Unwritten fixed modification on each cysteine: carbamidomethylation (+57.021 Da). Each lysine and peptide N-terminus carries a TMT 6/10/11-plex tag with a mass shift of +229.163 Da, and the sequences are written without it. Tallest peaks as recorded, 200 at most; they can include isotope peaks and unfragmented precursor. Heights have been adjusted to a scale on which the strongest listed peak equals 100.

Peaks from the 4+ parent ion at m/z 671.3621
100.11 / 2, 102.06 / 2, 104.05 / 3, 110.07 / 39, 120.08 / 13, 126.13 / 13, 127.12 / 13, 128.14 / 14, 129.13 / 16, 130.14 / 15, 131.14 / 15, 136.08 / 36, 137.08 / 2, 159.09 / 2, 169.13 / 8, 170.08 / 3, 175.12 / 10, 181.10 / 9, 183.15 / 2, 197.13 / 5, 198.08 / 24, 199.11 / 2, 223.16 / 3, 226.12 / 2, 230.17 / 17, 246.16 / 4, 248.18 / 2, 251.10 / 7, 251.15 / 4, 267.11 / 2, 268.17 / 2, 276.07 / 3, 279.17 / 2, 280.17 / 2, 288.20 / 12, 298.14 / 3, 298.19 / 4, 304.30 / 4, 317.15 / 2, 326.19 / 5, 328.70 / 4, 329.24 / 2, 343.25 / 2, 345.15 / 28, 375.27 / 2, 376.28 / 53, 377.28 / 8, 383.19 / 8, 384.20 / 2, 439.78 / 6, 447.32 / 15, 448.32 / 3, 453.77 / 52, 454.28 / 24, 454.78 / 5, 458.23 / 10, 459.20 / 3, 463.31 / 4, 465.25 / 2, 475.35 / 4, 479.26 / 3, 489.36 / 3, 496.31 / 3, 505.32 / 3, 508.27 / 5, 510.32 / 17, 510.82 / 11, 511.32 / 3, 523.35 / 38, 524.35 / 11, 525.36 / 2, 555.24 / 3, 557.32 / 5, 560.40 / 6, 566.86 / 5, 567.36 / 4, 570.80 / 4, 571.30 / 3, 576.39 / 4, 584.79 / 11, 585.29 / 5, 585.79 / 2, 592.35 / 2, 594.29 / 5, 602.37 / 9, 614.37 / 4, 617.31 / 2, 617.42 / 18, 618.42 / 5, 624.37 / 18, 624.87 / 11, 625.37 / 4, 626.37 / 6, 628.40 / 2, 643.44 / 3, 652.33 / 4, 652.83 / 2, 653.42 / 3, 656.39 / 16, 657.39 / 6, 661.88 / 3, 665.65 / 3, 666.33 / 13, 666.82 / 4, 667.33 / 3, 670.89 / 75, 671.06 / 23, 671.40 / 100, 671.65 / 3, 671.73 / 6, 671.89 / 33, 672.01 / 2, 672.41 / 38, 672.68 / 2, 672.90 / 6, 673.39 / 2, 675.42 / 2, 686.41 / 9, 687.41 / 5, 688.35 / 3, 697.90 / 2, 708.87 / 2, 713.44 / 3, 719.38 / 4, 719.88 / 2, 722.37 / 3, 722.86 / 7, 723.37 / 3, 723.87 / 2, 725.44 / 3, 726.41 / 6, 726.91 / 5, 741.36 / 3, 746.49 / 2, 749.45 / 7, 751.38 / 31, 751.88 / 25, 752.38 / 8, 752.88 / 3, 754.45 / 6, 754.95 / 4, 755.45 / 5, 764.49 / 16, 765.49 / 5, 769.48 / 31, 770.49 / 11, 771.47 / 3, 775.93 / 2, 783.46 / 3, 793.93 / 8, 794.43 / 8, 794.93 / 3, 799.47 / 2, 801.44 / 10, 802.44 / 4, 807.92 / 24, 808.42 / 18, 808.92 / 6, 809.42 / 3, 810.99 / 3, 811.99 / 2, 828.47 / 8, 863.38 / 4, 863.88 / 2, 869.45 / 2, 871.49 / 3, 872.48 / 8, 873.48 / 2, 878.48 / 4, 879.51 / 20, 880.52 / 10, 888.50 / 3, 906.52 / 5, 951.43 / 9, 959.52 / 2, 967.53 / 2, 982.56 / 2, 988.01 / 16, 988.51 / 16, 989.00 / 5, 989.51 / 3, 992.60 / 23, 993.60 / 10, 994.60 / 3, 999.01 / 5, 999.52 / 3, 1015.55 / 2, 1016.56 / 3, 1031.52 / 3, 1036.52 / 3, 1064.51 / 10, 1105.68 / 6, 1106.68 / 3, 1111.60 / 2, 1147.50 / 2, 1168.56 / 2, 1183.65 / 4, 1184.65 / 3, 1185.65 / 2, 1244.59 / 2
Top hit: VM(+15.99)LPGQCHYLGLPVADYFK [99%]
Mods: oxidation on M2; Chemical formula: C119[13C]8H194N26[15N]2O31S2; Mass error: +2.9 ppm; Matched intensity: 32%; Cleavages seen: 14 of 18; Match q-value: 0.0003; Measured neutral mass: 2681.419 Da; Stretches of unproven order: M2-P4, G5-Q6, P13-V14
Marked peaks: 376.28 y1; 110.07 immonium H; 523.35 y2; 136.08 immonium Y; 751.38 b11^2; 751.88 b11^2 M+1; 807.92 b12^2; 808.42 b12^2 M+1; 230.17 whole tag; 129.13 reporter ion; 131.14 reporter ion; 130.14 reporter ion; 128.14 reporter ion; 120.08 immonium F; 666.33 b9^2; 126.13 reporter ion; 127.12 reporter ion; 584.79 b8^2; 524.35 y2 M+1; 801.44 y4; 686.41 b4; 752.38 b11^2 M+2; 872.48 y5; 377.28 y1 M+1; 383.19 PVAD internal; 722.86 b10^2; 808.92 b12^2 M+2; 687.41 b4 M+1; 585.29 b8^2 M+1; 999.01 b16^2; 666.82 b9^2 M+1; 802.44 y4 M+1; 809.42 b12^2 M+3; 723.37 b10^2 M+1; 104.05 immonium M; 1031.52 b7; 667.33 b9^2 M+2; 871.49 b6; 752.88 b11^2 M+3; 329.24 b1; 723.87 b10^2 M+2; 137.08 immonium Y M+1; 585.79 b8^2 M+2; 967.53 b7-CH4SO; 873.48 y5 M+1; 525.36 b3-CH4SO; 384.20 PVAD internal M+1; 268.17 LPG internal

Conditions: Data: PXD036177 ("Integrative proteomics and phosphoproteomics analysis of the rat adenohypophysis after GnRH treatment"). organism=Rattus norvegicus. The sample: material: adenohypophysis; multiplexed conditions: negative control and GnRH (gonadorelin) treated. The digesting enzyme was trypsin. Mass spectrometer Q Exactive HF, fragmentation HCD.